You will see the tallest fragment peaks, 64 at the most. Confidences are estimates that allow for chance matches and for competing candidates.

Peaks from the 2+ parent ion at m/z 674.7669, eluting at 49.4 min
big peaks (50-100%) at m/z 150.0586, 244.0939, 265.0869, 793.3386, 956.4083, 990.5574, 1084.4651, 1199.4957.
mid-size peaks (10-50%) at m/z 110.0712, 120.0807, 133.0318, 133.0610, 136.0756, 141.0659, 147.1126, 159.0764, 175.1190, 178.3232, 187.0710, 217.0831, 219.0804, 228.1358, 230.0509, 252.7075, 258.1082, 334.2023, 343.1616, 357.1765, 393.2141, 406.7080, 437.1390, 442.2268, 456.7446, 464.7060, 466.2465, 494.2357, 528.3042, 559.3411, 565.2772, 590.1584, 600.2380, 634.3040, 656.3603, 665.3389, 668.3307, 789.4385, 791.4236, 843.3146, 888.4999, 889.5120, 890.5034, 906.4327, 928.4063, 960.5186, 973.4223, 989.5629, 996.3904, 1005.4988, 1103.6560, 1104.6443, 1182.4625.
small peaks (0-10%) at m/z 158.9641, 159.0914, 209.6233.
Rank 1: ADAVHAC(+125.05)YQDM - 0.99
Modified residues: N-ethylmaleimide on C7
Formula: C56H81N15O20S2
Precursor mass error: -2.3 ppm
Cleavages seen: 9 of 10
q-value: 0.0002
Neutral mass: 1347.519 Da
Peak annotations: 793.3386 [b7] | 265.0869 [y2] | 1084.4651 [b9] | 150.0586 [y1] | 1199.4957 [b10] | 956.4083 [b8] | 565.2772 [b6] | 136.0756 [Imm-Y] | 494.2357 [b5] | 928.4063 [a8] | 600.2380 [b10++] | 110.0712 [Imm-H] | 159.0764 [a2] | 466.2465 [a5] | 357.1765 [b4] | 187.0710 [b2] | 1182.4625 [b10-NH3] | 258.1082 [b3]

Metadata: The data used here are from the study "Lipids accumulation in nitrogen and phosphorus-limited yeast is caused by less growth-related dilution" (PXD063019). Organisms in this study: Yarrowia lipolytica and Rhodotorula toruloides. Conditions of this sample: strain: IFO0880; material: cells; method: label-free data-dependent acquisition, Orbitrap Fusion Lumos. Digestion protease: trypsin. Peptide fragmentation: HCD.